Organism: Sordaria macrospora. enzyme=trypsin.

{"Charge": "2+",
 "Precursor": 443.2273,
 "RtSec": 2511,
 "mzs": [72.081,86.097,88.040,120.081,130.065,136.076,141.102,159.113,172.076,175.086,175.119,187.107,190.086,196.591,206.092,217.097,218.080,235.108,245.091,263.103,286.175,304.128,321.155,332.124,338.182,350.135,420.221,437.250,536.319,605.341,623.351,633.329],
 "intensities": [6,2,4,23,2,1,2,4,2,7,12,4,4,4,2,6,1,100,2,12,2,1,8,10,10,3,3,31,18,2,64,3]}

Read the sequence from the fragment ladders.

The precursor is at m/z 443.2273, its charge is 2+, and its neutral mass is 884.440 Da.

y ladder (C-terminus first), start = water + proton (19.018):
y1 175.119: +156.101 = R
y2 338.182: +163.063 = Y
y3 437.250: +99.068 = V
y4 536.319: +99.069 = V
y5 623.351: +87.032 = S
Between the last y ion and the whole peptide (MH+): 262.10 = tentatively D + F, or M + M, order unknown

Starting from a proton (1.007), the b series reads from the N-terminus:
b2 263.103: +262.096 = tentatively D + F, or M + M, order unknown
b3 350.135: +87.032 = S

Sequence with mass gaps: [262.096]SVVYR.

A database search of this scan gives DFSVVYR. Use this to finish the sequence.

DF weighs 262.095, for the gap of 262.096.
Peptide mass: 884.439 Da (calculated).

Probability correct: 99%
Assigned peaks:
| m/z | ion |
|---|---|
| 72.081 | Imm-V |
| 88.040 | a_1 |
| 120.081 | Imm-F |
| 136.076 | Imm-Y |
| 159.113 | int. SV-CO |
| 175.119 | y_1 |
| 187.107 | int. SV |
| 235.108 | a_2 |
| 245.091 | b_2-H2O |
| 263.103 | b_2 |
| 286.175 | int. SVV |
| 321.155 | y_2-NH3 |
| 332.124 | b_3-H2O |
| 338.182 | y_2 |
| 350.135 | b_3 |
| 420.221 | y_3-NH3 |
| 437.250 | y_3 |
| 536.319 | y_4 |
| 605.341 | y_5-H2O |
| 623.351 | y_5 |